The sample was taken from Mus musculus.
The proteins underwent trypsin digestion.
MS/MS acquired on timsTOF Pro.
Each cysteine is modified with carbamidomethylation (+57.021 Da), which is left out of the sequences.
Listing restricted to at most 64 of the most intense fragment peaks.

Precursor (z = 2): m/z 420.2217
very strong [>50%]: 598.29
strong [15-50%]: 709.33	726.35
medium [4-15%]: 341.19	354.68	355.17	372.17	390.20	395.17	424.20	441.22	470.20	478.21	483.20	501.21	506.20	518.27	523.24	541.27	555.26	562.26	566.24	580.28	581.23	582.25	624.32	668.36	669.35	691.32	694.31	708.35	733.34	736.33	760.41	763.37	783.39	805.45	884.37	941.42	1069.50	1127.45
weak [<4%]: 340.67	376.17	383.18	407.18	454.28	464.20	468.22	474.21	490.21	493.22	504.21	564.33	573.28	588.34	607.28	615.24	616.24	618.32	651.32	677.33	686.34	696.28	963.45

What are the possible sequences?
LQGAEHGK
Estimated confidence: 98%

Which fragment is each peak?
y3	341.19
y5	541.27
y6	598.29
y7	726.35
y6-H2O	580.28
y7-H2O	708.35
y7-NH3	709.33
y7-H2O 2+	354.68
y7-NH3 2+	355.17
int(GAEH)	395.17

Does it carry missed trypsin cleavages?
No, none.